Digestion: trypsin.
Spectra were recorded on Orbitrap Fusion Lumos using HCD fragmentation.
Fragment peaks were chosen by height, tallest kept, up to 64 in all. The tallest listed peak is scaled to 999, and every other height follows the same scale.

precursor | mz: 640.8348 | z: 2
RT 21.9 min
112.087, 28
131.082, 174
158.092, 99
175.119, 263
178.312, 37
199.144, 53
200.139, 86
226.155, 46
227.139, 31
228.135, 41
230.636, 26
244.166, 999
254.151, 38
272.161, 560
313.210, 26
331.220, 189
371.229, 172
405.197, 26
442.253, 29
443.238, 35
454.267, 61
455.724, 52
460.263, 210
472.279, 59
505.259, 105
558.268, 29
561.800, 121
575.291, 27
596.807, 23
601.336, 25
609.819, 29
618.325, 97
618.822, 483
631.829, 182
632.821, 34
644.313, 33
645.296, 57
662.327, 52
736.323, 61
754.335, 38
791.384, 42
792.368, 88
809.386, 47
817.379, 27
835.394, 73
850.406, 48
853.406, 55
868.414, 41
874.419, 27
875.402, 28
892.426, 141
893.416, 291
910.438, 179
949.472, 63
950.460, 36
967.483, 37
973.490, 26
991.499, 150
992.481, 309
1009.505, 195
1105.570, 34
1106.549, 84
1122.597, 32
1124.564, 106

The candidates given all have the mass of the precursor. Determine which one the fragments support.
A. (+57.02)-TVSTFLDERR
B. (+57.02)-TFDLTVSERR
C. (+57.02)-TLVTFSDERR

It's C: (+57.02)-TLVTFSDERR. Looking at matched b and y ions, we get 8 for A, 7 for B and 18 for C.

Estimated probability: 90%
Fragment assignments:
244.166	a2
272.161	b2
992.481	y8-NH3
893.416	y7-NH3
175.119	y1
460.263	y3
1009.505	y8
331.220	y2
631.829	precursor-H2O++
910.438	y7
131.082	a1
371.229	b3
991.499	y8-H2O
892.426	y7-H2O
561.800	y9++
505.259	y8++
158.092	y1-NH3
792.368	y6-NH3
1106.549	b9
454.267	b4-H2O
472.279	b4
645.296	y5-NH3
455.724	y7++
662.327	y5
809.386	y6
791.384	y6-H2O
254.151	b2-H2O
950.460	b8
443.238	y3-NH3
1105.570	y9-NH3
644.313	y5-H2O
1122.597	y9
442.253	y3-H2O
558.268	y4-NH3
112.087	R-NH3 immonium
575.291	y4
313.210	y2-H2O
405.197	y6++
601.336	b5-H2O